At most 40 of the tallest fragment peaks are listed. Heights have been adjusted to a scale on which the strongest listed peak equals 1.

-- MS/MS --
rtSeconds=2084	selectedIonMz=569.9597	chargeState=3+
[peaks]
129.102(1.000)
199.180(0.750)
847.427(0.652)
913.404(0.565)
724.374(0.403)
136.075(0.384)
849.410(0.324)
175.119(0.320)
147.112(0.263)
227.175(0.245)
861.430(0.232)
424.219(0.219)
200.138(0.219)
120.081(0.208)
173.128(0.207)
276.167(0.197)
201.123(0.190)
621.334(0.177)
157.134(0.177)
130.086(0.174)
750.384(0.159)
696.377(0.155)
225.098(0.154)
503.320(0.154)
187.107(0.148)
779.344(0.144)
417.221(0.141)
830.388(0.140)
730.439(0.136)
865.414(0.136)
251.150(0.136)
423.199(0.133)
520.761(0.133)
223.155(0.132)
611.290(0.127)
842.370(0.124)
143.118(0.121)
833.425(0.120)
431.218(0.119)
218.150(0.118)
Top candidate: RPQDNLHPEGEFIR (confidence 0.90)
PTMs: none
Chemical formula: C74H114N24O23
Calculated monoisotopic mass: 1706.8489 Da
Mass error: +4.9 ppm
Share of listed intensity explained: 29%
Annotated peaks:
847.427 y7+
724.374 b6+
175.119 y1+
861.430 b7+
424.219 y7++
120.081 imm. F
621.334 y5+
750.384 y6+
696.377 a6+
611.290 b5+
431.218 b7++

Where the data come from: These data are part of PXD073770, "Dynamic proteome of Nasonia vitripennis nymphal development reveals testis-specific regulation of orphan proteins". The origin of the sample is Nasonia vitripennis. The proteins had been digested by trypsin. The measurements were made on Q Exactive HF.